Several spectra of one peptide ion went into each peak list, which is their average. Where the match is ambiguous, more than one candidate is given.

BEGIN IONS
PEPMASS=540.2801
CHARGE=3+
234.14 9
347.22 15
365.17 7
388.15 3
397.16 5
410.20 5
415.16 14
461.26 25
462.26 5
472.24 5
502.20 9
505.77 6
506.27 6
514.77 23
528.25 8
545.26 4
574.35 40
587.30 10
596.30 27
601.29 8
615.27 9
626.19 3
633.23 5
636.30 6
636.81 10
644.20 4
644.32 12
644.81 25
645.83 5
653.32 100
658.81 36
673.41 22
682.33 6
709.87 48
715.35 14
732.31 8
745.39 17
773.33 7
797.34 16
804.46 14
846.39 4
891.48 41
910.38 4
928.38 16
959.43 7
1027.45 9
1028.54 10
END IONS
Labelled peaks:
y11(2+) 653.32
y12(2+) 709.87
y8 891.48
y5 574.35
y10(2+) 596.30
y11-NH3(2+) 644.81
y4 461.26
y9(2+) 514.77
y6 673.41
y13(2+) 745.39
b7-H2O 797.34
b8-H2O 928.38
y3 347.22
NYH internal 415.16
y7 804.46
y11-H2O(2+) 644.32
y9 1028.54
y10-H2O(2+) 587.30
b9-H2O 1027.45
NYHS internal 502.20
y2 234.14
INYH internal 528.25
y9-H2O(2+) M+1 506.27
y9-H2O(2+) 505.77
b4-H2O 410.20
y4 M+1 462.26
YHS internal 388.15
Hits:
1. EAINYHSMVLNISK (high, 99%)
Modifications: none; Chemical formula: C71H115N19O22S; Theoretical neutral mass: 1617.8185 Da; Bond coverage: 12 of 13; Order not shown by the fragments: S13-K14

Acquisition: The sample originates from Zea mays. Spectra were acquired by CID fragmentation.